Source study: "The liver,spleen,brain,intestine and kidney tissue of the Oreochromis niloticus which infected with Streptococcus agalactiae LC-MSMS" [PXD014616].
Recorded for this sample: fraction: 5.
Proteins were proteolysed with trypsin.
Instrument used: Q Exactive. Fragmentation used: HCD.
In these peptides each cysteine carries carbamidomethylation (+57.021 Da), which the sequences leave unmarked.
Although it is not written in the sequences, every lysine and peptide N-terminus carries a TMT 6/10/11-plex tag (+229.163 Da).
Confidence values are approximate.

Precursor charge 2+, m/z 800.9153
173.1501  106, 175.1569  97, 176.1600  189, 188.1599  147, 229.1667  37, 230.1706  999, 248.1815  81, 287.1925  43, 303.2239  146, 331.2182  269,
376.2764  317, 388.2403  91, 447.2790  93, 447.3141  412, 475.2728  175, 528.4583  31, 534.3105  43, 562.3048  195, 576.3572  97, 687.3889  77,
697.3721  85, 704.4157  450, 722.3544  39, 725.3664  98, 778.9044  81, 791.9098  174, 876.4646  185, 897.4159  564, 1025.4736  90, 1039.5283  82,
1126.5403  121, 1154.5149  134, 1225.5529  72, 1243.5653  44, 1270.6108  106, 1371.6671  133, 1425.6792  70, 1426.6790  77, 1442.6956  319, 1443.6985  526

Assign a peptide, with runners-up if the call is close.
{"TGSSYGDQEAK": "firm"}

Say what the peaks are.
230.17: intact tag
897.42: b7
704.42: y4
447.31: y2
376.28: y1
331.22: b1
562.30: b4
876.46: y6
475.27: b3
791.91: precursor-H2O++
303.22: a1
1154.51: b9
1270.61: y10
725.37: b5
576.36: y3
447.28: a3
388.24: b2
1025.47: b8
697.37: a5
1039.53: y7
687.39: y4-NH3
1225.55: b10
534.31: a4

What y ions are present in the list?
y1, y2, y3, y4, y6, y7 and y10.

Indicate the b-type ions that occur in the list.
b1, b2, b3, b4, b5, b7, b8, b9 and b10.

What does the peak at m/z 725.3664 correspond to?
m/z 725.3664 corresponds to b5, i.e. the first 5 residues (TGSSY), charge 1+.

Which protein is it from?
1-acylglycerol-3-phosphate O-acyltransferase 3 (AGPAT3, I3J9G4), residues 364 to 374.